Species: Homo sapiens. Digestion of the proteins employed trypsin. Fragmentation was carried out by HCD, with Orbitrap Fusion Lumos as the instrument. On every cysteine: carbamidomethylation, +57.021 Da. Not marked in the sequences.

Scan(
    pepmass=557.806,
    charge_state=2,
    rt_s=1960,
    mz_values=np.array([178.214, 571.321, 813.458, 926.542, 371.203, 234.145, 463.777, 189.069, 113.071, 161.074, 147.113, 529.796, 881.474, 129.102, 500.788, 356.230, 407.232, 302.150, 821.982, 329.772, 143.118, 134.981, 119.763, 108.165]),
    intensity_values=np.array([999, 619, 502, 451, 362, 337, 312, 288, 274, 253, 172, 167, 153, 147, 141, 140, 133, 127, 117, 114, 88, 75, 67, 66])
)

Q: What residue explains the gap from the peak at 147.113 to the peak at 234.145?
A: Gap of 87.032 observed, consistent with residue mass 87.032 for serine (S).

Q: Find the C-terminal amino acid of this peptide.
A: Lysine (K).

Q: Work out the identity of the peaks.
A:
147.113  y1 +K
234.145  y2 +S
371.203  y3 +H
571.321  y5 +SI
813.458  y6 +K[GG]
407.232  y6 2+
926.542  y7 +L
463.777  y7 2+
189.069  b2 +GM
302.150  b3 +L
881.474  b7
129.102  y1-H2O
161.074  a2
356.230  int. LK[GG]

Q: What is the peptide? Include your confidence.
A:
1) GMLK[GG]SIHSK [99%]

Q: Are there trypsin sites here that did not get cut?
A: Zero missed sites.